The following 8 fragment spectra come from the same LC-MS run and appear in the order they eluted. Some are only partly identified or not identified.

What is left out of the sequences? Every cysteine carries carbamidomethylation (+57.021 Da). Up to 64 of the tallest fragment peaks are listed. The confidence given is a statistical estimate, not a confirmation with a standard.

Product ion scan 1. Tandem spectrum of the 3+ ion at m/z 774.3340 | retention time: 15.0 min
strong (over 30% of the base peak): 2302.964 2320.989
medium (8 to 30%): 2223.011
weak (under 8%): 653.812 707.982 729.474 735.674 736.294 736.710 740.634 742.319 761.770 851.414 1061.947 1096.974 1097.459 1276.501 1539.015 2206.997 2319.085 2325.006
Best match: HCVGLCTDGAASMTGRYS[Phospho]GLK 15%; alternatively HCVGLCTDGAAS[Phospho]MTGRYSGLK 15%; alternatively HCVGLCTDGAASMTGRY[Phospho]SGLK 15%; alternatively HCVGLCTDGAASMT[Phospho]GRYSGLK 10%; alternatively another sequence or form 45%
Positional isomers that this scan does not fully resolve.
Interpreted peaks for the leading candidate: p = 2320.989

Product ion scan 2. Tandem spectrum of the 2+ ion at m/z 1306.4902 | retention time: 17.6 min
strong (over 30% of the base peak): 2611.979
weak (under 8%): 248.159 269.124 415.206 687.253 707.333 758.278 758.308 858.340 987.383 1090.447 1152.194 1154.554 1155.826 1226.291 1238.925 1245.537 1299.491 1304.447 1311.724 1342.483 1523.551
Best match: GGAAGEDEAGGPEGDPEEEDS[Phospho]QAETK 55%; alternatively GGAAGEDEAGGPEGDPEEEDSQAET[Phospho]K 5%; alternatively another sequence or form 40%
Positional isomers that this scan does not fully resolve.
Interpreted peaks for the leading candidate: y2 = 248.159, b8 = 687.253, b9 = 758.308, y7 = 858.340, y8 = 987.383, y11 = 1342.483, p = 2611.979

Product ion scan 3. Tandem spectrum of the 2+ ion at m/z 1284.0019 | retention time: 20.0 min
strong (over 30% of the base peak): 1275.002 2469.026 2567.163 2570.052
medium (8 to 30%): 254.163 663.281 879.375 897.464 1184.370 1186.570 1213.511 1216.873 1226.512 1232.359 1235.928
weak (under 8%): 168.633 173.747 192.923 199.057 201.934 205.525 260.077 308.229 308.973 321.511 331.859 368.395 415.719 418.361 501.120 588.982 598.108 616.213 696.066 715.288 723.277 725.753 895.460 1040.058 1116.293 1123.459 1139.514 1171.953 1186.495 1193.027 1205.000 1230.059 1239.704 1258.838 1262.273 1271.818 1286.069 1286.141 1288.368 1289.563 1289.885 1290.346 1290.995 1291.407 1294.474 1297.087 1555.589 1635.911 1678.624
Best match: RPTETNPVT[Phospho]SNS[Phospho]DEECNETVK 20%; alternatively RPTETNPVTS[Phospho]NS[Phospho]DEECNETVK 20%; alternatively RPTETNPVT[Phospho]S[Phospho]NSDEECNETVK 10%; alternatively another sequence or form 50%
Positional isomers that this scan does not fully resolve.
Interpreted peaks for the leading candidate: b2 = 254.163, y7 = 879.375, b8 = 895.460, y9 = 1123.459, p-H2O++ = 1275.002

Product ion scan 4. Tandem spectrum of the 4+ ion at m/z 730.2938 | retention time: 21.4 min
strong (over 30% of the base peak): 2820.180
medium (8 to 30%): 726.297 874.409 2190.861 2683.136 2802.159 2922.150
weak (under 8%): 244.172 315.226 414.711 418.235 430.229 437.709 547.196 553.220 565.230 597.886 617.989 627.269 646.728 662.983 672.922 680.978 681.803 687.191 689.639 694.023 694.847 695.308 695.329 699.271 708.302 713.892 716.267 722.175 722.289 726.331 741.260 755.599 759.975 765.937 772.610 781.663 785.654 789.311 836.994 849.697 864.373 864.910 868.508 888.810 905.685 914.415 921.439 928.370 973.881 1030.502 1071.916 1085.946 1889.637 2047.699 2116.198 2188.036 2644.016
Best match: HHYDS[Phospho]DEKS[Phospho]ETRENGVTDDLDAPK 40%; alternatively HHYDS[Phospho]DEKSET[Phospho]RENGVTDDLDAPK 20%; alternatively HHY[Phospho]DSDEKS[Phospho]ETRENGVTDDLDAPK 15%; alternatively HHY[Phospho]DSDEKSET[Phospho]RENGVTDDLDAPK 10%; alternatively another sequence or form 15%
Positional isomers that this scan does not fully resolve.
Interpreted peaks for the leading candidate: y4 = 430.229, y8++ = 437.709, b4 = 553.220, y18+++ = 695.308, y20+++ = 789.311, y16-H3PO4++ = 864.910, y8 = 874.409, b16-H3PO4++ = 973.881, y10 = 1030.502, y22 = 2644.016, y23-H3PO4 = 2683.136

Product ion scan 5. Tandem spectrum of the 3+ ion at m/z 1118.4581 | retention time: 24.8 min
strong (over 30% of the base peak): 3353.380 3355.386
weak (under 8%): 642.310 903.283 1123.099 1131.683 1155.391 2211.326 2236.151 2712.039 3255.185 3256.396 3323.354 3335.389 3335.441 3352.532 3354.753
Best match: no reliable match

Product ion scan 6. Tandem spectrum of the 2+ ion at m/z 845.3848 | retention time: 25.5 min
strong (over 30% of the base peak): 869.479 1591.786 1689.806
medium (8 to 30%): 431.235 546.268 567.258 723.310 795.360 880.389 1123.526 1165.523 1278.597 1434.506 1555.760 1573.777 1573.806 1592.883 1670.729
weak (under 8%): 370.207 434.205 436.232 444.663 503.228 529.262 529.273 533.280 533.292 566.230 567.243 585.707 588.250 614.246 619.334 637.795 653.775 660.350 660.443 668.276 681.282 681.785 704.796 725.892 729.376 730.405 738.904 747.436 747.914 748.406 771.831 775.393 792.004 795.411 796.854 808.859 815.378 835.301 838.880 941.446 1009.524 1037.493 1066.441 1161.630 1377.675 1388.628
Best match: KTS[Phospho]AVSS[Phospho]PLLDQQR 40%; alternatively KT[Phospho]SAVSS[Phospho]PLLDQQR 30%; alternatively KTS[Phospho]AVS[Phospho]SPLLDQQR 10%; alternatively KT[Phospho]SAVS[Phospho]SPLLDQQR 10%
Positional isomers that this scan does not fully resolve.
Interpreted peaks for the leading candidate: b4-H3PO4 = 370.207, y3 = 431.235, y4 = 546.268, b5 = 567.258, b7-H3PO4 = 723.310, y7 = 869.479, y9 = 1123.526

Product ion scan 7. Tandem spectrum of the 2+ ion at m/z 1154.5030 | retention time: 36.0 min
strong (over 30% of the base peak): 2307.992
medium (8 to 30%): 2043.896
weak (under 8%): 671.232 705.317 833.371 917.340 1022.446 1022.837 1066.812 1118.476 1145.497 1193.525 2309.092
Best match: YTPSGQAGAAASESLFVSNHAY[Phospho] 30%; alternatively YTPSGQAGAAASESLFVS[Phospho]NHAY 25%; alternatively another sequence or form 45%
Positional isomers that this scan does not fully resolve.
Interpreted peaks for the leading candidate: b7 = 705.317, b9 = 833.371, y7 = 917.340, y20++ = 1022.446, p-H2O++ = 1145.497, y20 = 2043.896, p = 2307.992

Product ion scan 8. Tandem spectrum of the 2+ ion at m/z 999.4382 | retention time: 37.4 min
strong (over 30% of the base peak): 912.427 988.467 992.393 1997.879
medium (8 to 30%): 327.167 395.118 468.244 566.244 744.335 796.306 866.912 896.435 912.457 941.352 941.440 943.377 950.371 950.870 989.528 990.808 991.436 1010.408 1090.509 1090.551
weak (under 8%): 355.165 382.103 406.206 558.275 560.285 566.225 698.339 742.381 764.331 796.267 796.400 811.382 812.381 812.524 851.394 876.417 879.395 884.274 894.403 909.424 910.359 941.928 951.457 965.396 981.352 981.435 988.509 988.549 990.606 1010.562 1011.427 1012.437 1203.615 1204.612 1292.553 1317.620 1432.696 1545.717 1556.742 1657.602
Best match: S[Phospho]VDALDDLTPPSTAESGSR 90%
PTMs: phosphorylation on S1 | Backbone bonds with an ion: 7 of 18 | Residues the ladder does not order: S1-D3, L8-T9, P10-E15, S16-R19
Interpreted peaks: b4-H3PO4 = 355.165, b3 = 382.103, y4 = 406.206, b5-H3PO4 = 468.244, b5 = 566.225, b7 = 796.267, b8-H3PO4 = 811.382, b9-H3PO4 = 912.427, y10 = 988.467, b9-H2O = 992.393, b9 = 1010.408, y13 = 1317.620, y15 = 1545.717, p = 1997.879

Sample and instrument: organism=Homo sapiens. Experimental condition: strain: HEK293T; material: cell lysate; extract: TiO2 phosphopeptide enrichment. The peptides result from digestion with trypsin.